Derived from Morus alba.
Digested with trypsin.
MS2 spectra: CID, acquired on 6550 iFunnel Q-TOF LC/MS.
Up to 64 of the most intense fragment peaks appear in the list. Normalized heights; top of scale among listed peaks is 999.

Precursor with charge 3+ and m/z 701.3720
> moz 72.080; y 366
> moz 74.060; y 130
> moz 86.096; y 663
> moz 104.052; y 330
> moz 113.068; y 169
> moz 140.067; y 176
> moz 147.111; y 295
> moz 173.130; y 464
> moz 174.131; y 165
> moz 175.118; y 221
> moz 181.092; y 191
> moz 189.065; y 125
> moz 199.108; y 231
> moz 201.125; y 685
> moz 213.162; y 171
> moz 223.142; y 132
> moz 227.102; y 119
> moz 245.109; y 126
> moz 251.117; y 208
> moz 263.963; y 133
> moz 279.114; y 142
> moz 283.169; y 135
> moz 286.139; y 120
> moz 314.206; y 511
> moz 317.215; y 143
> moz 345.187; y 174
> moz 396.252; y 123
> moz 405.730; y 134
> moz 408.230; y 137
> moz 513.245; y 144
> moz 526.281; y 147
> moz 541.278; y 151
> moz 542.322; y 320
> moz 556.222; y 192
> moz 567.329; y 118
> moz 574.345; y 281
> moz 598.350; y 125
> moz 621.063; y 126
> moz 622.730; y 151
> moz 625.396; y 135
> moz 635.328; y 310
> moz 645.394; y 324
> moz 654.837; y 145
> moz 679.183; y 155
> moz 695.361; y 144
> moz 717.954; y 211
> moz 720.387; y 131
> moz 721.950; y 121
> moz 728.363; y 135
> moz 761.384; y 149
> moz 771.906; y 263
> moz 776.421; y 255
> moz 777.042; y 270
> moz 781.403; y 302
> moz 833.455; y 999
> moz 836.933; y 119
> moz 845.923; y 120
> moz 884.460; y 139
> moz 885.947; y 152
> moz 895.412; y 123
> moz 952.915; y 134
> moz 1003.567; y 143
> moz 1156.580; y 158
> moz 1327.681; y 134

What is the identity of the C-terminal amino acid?
K = lysine.

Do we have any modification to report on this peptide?
No reportable modification.

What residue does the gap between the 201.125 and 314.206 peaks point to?
Between the peaks lies a gap of 113.081, matching leucine or isoleucine (L/I), for which the residue mass is 113.084.

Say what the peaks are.
y1+ = 147.111, y1++ = 74.060, y3+ = 317.215, y6+ = 574.345, y7+ = 645.394, y8+ = 776.421, y9+ = 833.455, y11+ = 1003.567, b2+ = 201.125, b3+ = 314.206, b5+ = 542.322, b9+ = 884.460, b12+ = 1156.580, y9-H2O++ = 408.230, y17-H2O++ = 771.906, y19-H2O++ = 885.947, a2+ = 173.130, p-H2O+++ = 695.361, internal-PT = 199.108, internal-EP = 227.102, internal-PTS = 286.139, imm(V) = 72.080, imm(L/I) = 86.096, imm(M) = 104.052

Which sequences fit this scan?
TVLVEPTSGNTGIGMASVAAVK, fairly confident

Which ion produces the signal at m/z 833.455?
Ion y9+ is the peak at m/z 833.455: the last 9 residues (GMASVAAVK), charge 1+.

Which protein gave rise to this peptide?
Cysteine synthase (L484_006185, W9QKD7, Morus notabilis), residues 47 to 68.

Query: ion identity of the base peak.
The annotation at m/z 833.455 is y9+, which stands for the last 9 residues (GMASVAAVK), charge 1+.

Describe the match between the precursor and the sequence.
The error is -7.0 ppm relative to the theoretical m/z of 701.3769.